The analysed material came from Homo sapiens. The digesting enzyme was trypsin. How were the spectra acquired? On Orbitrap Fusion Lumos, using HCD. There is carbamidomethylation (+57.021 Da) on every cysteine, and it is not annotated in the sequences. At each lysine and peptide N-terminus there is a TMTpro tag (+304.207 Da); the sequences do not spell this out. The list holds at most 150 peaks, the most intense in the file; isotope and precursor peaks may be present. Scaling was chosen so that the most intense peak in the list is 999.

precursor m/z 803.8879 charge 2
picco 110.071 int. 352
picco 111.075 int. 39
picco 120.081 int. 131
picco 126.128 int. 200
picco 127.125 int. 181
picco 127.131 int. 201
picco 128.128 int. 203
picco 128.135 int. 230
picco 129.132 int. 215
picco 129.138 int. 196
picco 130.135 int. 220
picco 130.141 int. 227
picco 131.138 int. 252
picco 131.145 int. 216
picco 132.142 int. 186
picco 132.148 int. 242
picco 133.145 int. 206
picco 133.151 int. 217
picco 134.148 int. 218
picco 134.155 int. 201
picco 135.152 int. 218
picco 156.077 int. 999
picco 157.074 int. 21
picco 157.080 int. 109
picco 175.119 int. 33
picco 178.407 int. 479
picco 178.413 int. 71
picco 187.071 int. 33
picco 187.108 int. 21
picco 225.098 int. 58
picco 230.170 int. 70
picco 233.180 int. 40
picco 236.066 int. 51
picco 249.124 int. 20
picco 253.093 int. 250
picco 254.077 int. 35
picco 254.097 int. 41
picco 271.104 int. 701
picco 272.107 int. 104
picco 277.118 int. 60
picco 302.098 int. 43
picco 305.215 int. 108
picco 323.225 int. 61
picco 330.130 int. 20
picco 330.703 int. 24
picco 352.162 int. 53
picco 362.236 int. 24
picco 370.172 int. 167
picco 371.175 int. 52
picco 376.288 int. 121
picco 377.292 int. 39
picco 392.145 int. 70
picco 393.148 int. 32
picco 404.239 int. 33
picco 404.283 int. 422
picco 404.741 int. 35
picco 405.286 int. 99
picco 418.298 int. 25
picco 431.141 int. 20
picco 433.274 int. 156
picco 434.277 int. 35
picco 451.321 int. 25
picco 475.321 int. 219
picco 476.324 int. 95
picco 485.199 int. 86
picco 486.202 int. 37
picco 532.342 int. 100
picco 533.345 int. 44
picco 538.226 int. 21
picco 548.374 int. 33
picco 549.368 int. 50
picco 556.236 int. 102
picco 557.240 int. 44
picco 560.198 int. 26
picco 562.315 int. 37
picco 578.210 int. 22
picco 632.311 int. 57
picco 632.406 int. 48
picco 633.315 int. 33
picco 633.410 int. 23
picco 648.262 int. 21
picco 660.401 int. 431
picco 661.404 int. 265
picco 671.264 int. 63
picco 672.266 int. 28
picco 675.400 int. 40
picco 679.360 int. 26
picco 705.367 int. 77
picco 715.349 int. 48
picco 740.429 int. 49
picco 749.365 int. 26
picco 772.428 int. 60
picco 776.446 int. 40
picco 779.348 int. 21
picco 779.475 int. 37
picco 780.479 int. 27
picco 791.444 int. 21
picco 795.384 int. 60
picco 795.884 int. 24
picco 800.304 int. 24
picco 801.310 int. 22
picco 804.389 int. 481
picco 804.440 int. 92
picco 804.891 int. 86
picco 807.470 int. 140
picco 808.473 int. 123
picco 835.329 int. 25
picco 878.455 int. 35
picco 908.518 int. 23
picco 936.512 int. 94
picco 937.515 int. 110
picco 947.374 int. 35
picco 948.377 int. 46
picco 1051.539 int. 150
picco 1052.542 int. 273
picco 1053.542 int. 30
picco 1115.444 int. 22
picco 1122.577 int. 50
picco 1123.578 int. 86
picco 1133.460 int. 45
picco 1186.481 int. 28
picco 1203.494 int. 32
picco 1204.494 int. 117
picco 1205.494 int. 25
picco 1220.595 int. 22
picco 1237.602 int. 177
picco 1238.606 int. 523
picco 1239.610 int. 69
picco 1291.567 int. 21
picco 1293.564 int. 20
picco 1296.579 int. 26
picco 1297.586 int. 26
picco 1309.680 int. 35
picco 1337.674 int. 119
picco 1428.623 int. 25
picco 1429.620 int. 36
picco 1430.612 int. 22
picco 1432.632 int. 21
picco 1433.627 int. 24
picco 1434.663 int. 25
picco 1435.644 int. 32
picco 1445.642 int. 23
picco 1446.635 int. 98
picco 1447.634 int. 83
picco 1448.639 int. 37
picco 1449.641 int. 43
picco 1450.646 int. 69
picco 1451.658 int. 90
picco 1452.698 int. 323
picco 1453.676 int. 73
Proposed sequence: VAGQFEDADVDH
Conf.: 0.99
Theoretical neutral mass: 1605.7596 Da; Precursor mass error: +1.1 ppm; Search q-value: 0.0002; Protein match: Methylosome subunit pICln (CLNS1A, P54105); Position in protein: 226-237; Taxon: Homo sapiens; Order not shown by the fragments: none
Peak labels: 156.077 -> y1+; 271.104 -> y2+; 370.172 -> y3+; 485.199 -> y4+; 556.236 -> y5+; 671.264 -> y6+; 800.304 -> y7+; 947.374 -> y8+; 538.226 -> y9++; 1203.494 -> y11+; 404.283 -> b1+; 475.321 -> b2+; 532.342 -> b3+; 660.401 -> b4+; 807.470 -> b5+; 936.512 -> b6+; 1051.539 -> b7+; 1122.577 -> b8+; 1237.602 -> b9+; 253.093 -> y2-H2O+; 352.162 -> y3-H2O+; 1434.663 -> b11-NH3+; 376.288 -> a1+; 632.406 -> a4+; 779.475 -> a5+; 908.518 -> a6+; 187.071 -> internal-DA; 249.124 -> internal-FE-CO; 277.118 -> internal-FE; 302.098 -> internal-DAD; 330.130 -> internal-DVD; 392.145 -> internal-FED; 431.141 -> internal-EDAD; 110.071 -> H immonium; 120.081 -> F immonium; 305.215 -> tag ion; 126.128 -> reporter ion; 127.125 -> reporter ion; 127.131 -> reporter ion; 128.128 -> reporter ion; 128.135 -> reporter ion; 129.132 -> reporter ion; 129.138 -> reporter ion; 130.135 -> reporter ion; 130.141 -> reporter ion; 131.138 -> reporter ion; 131.145 -> reporter ion; 132.142 -> reporter ion; 132.148 -> reporter ion; 133.145 -> reporter ion; 133.151 -> reporter ion; 134.148 -> reporter ion; 134.155 -> reporter ion; 135.152 -> reporter ion; 111.075 -> H immonium M+1; 157.080 -> y1+ M+1; 254.097 -> y2-H2O+ M+1; 272.107 -> y2+ M+1; 371.175 -> y3+ M+1; 377.292 -> a1+ M+1; 393.148 -> internal-FED M+1; 405.286 -> b1+ M+1; 476.324 -> b2+ M+1; 486.202 -> y4+ M+1; 533.345 -> b3+ M+1; 557.240 -> y5+ M+1; 633.410 -> a4+ M+1; 661.404 -> b4+ M+1; 672.266 -> y6+ M+1; 780.479 -> a5+ M+1; 801.310 -> y7+ M+1; 808.473 -> b5+ M+1; 937.515 -> b6+ M+1